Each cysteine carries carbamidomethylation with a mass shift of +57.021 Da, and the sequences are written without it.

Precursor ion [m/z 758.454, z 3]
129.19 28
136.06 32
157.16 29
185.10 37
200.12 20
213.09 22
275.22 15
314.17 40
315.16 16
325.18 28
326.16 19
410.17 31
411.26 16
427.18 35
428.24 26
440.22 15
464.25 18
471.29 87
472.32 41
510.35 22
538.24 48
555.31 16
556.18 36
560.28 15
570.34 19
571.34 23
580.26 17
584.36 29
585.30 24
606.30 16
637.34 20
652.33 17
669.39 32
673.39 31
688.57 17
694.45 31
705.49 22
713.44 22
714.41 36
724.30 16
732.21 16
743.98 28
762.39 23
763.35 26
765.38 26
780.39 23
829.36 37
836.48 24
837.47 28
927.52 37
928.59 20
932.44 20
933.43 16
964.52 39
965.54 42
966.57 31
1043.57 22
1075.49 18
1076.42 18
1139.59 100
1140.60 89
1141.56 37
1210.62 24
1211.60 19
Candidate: LAELKPIAQVAPDTIELPVKK (99%)
Formula: C105H181N25O30 | Calculated monoisotopic mass: 2272.3406 Da | Share of listed intensity explained: 45% | Taxon: Trichodesmium erythraeum | Precursor neutral mass: 2272.340 Da
Explained peaks: 157.16 -> a(2), 185.10 -> b(2), 275.22 -> y(2), 314.17 -> b(3), 427.18 -> b(4), 464.25 -> y(8)++, 471.29 -> y(4), 538.24 -> b(5)-NH3, 555.31 -> b(5), 570.34 -> y(10)++, 584.36 -> y(5), 606.30 -> y(11)++, 652.33 -> b(6), 713.44 -> y(6), 724.30 -> b(14)++, 765.38 -> b(7), 836.48 -> b(8), 927.52 -> y(8), 928.59 -> y(8) M+1, 964.52 -> b(9), 1139.59 -> y(10), 1140.60 -> y(10) M+1, 1210.62 -> y(11), 1211.60 -> y(11) M+1

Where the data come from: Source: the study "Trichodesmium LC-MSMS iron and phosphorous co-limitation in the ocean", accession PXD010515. Origin (species): Trichodesmium erythraeum IMS101. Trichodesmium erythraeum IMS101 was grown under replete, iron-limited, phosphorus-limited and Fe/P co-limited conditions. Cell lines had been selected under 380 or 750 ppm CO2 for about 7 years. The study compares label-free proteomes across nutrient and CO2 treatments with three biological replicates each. Conditions of this sample: strain: IMS101. Proteins were proteolysed with trypsin. Instrument for these spectra: Orbitrap Fusion. Fragment masses are of low resolution, good to about 0.5 m/z.